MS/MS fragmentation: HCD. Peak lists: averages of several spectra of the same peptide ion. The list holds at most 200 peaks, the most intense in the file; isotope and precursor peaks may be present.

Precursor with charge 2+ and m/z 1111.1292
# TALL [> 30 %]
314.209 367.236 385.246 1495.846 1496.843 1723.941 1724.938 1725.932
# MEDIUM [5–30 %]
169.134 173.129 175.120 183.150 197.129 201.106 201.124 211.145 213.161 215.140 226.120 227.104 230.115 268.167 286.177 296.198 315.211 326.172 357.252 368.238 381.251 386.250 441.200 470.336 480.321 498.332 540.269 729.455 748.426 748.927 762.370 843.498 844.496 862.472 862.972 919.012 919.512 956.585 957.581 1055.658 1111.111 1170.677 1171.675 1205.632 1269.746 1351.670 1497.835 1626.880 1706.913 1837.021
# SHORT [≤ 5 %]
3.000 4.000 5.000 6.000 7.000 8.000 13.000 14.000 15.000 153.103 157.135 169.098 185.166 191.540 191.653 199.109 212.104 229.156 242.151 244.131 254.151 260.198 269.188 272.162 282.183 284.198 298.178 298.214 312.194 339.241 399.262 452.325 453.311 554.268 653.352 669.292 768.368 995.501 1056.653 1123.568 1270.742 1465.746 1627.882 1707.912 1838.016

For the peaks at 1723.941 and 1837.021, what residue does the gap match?
Measured gap 113.080 versus residue mass 113.084: a match to leucine or isoleucine (L/I).

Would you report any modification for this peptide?
No, nothing to report.

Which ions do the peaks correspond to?
y16 1723.941, y16 iso1 1724.938, b4 385.246, b3 314.209, y14 1495.846, y16 iso2 1725.932, b4-H2O 367.236, y14 iso1 1496.843, b2 201.124, y14++ 748.426, b5-H2O 480.321, y14++ iso1 748.927, a2 173.129, y8 843.498, y9 956.585, y11 1170.677, y14 iso2 1497.835, y10 1055.658, b4 iso1 386.250, b5 498.332, b3-H2O 296.198, a4 357.252, internal-PE 227.104, y7 729.455, a5 470.336, internal-PEV 326.172, y12 1269.746, y16++ 862.472, y16-NH3 1706.913, internal-LP 211.145, internal-PEVD 441.200, b3 iso1 315.211, internal-LP-CO 183.150, y11 iso1 1171.675, y15 1626.880, b4-H2O iso1 368.238, y17 1837.021, internal-PEVDV 540.269, internal-VL 213.161, y17++ iso1 919.512, y17++ 919.012, y16++ iso1 862.972, y9 iso1 957.581, y8 iso1 844.496, internal-VLA 284.198, y17 iso1 1838.016, y10 iso1 1056.653, internal-LAL 298.214, y16-NH3 iso1 1707.912, y12 iso1 1270.742, y15 iso1 1627.882, y2 260.198, internal-PEVDVL 653.352, internal-PMPEV 554.268, internal-PMPEVD 669.292, internal-PE-CO 199.109, internal-VL-CO 185.166, internal-ALP 282.183

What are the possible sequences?
TVLALPMPEVDVLNGGLEILK
Certainty: 99%
Alternatives: none close

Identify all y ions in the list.
y2, y7, y8, y9, y10, y11, y12, y14, y15, y16 and y17.

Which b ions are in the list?
b2, b3, b4 and b5.